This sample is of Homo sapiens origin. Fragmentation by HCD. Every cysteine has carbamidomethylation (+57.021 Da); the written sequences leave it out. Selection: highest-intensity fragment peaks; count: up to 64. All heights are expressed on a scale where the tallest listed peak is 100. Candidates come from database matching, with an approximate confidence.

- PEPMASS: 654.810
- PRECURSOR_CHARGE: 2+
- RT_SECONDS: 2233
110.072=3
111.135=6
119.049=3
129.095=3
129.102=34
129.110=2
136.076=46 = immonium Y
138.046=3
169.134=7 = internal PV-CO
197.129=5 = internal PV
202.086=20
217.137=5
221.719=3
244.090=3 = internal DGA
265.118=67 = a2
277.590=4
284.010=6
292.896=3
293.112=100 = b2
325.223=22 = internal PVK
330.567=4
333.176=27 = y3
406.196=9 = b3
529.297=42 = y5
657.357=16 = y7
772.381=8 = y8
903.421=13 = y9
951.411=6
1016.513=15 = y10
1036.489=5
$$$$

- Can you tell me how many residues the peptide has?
  Residues: 12.

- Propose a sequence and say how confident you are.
  YEIMDGAPVKGE, 99%

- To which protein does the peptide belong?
  Vacuolar protein sorting-associated protein 26A (VPS26A, O75436), residues 233 to 244.

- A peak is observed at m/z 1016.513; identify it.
  m/z 1016.513 is y10: the last 10 residues (IMDGAPVKGE), charge 1+.